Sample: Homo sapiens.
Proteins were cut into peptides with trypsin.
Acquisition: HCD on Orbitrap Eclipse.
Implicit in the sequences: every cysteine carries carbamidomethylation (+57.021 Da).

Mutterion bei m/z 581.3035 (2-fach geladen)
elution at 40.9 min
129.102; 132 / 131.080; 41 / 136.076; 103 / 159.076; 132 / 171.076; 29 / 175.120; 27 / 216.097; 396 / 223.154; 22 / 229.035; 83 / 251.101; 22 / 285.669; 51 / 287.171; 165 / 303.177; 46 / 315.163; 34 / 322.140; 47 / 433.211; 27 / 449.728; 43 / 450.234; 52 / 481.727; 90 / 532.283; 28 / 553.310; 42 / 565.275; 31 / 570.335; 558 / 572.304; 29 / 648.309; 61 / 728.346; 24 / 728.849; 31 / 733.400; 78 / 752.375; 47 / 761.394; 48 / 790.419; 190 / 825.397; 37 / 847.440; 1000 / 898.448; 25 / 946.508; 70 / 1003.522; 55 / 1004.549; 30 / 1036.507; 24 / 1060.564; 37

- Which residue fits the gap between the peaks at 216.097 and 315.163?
  Observed difference: 99.066. Matching residue: valine (V). Residue mass: 99.068.

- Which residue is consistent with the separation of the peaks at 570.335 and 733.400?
  Observed 163.065, residue mass 163.063, matched to tyrosine (Y).

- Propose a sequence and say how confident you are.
  TGGVGGYPAVGAR - near certain

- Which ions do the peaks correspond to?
  - a2, 131.080
- immonium Y, 136.076
- b2, 159.076
- y1, 175.120
- b3, 216.097
- y6++, 285.669
- a4, 287.171
- y3, 303.177
- b4, 315.163
- y6-NH3, 553.310
- y6, 570.335
- precursor-H2O++, 572.304
- y7, 733.400
- y8, 790.419
- y9, 847.440
- b11-H2O, 898.448
- y10, 946.508
- y11, 1003.522
- y12, 1060.564